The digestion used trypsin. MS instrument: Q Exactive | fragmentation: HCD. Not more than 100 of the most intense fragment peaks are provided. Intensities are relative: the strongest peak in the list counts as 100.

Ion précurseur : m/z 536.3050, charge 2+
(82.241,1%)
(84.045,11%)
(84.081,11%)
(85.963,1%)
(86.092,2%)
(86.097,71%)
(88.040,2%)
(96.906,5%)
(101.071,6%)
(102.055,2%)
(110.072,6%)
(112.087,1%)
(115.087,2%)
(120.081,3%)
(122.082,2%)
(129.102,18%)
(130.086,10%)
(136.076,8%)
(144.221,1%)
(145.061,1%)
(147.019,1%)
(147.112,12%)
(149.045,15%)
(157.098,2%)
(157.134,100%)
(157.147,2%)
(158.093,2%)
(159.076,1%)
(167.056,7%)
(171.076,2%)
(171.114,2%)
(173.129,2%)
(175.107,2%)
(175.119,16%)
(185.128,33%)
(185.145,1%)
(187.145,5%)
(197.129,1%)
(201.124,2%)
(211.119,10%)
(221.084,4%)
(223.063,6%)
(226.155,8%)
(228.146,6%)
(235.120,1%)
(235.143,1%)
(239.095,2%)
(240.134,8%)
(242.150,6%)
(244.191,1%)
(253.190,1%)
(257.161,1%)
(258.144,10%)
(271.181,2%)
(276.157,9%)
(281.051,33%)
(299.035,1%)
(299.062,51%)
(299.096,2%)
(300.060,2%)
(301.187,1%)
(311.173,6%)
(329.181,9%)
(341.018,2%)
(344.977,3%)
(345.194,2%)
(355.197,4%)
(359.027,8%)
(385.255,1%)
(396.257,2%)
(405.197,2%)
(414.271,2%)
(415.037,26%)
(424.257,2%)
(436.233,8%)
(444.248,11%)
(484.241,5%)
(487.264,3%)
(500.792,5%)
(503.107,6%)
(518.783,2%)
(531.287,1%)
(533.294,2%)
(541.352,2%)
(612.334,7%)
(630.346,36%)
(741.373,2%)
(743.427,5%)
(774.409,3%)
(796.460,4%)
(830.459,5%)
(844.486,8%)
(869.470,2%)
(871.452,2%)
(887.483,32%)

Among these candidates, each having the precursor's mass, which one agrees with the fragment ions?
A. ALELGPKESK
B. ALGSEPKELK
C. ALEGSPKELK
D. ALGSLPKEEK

ALGSLPKEEK, option D. The number of matched b and y ions is 5 for A, 9 for B, 5 for C and 14 for D.

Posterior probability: 99%
Fragment ions: Imm-E-H2O (84.045), Imm-K-NH3 (84.081), Imm-L/I (86.097), Imm-E (102.055), y1-H2O+ (129.102), y1-NH3+ (130.086), int GS (145.061), y1+ (147.112), a2+ (157.134), int LG (171.114), int SL-CO (173.129), b2+ (185.128), int SL (201.124), int PK (226.155), b3+ (242.150), y2-H2O+ (258.144), y2+ (276.157), a4+ (301.187), b4-H2O+ (311.173), b4+ (329.181), int PKE (355.197), y3+ (405.197), b5-H2O+ (424.257), y8++ (444.248), int PKEE (484.241), y9++ (500.792), y4+ (533.294), y5-H2O+ (612.334), y5+ (630.346), y6+ (743.427), b8+ (796.460), y7+ (830.459), y8-H2O+ (869.470), y8+ (887.483)